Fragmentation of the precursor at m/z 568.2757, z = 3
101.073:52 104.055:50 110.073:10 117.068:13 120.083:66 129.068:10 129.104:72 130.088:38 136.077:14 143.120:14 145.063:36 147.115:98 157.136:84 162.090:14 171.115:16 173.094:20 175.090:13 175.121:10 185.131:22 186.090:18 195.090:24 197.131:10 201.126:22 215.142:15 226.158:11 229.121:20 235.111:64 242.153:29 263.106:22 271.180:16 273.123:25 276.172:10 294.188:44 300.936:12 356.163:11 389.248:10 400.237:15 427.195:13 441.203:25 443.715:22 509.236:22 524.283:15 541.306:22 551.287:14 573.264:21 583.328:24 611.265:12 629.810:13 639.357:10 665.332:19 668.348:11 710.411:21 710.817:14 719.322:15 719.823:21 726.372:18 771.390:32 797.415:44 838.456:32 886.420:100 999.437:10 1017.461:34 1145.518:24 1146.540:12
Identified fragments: 101.073 is immonium Q, 104.055 is immonium M, 110.073 is immonium H, 117.068 is a2, 129.104 is y1-H2O, 130.088 is y1-NH3, 145.063 is b2, 147.115 is y1, 242.153 is int. ALG, 273.123 is b3, 356.163 is b4-H2O, 389.248 is y3, 427.195 is b5-H2O, 443.715 is y8^2+, 509.236 is y9^2+, 573.264 is y11^2+, 583.328 is y5, 629.810 is y12^2+, 665.332 is y13^2+, 668.348 is b8-H2O, 771.390 is y7, 886.420 is y8, 1017.461 is y9, 1145.518 is y11
First choice: SGQTALGAMN[Deamidated]GMGHIEK (99%)
Molecular formula: C69H115N21O25S2 | Precursor mass error: +14.0 ppm | Bond coverage: 11 of 16 | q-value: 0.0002 | Neutral mass: 1701.805 Da

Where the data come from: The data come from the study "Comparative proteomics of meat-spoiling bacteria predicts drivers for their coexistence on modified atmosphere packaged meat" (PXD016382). Conditions of this sample: material: bacterial cells; medium: meat simulation medium; time: exponential growth phase. Protein digestion was performed with trypsin. Setup: Q Exactive HF-X, HCD.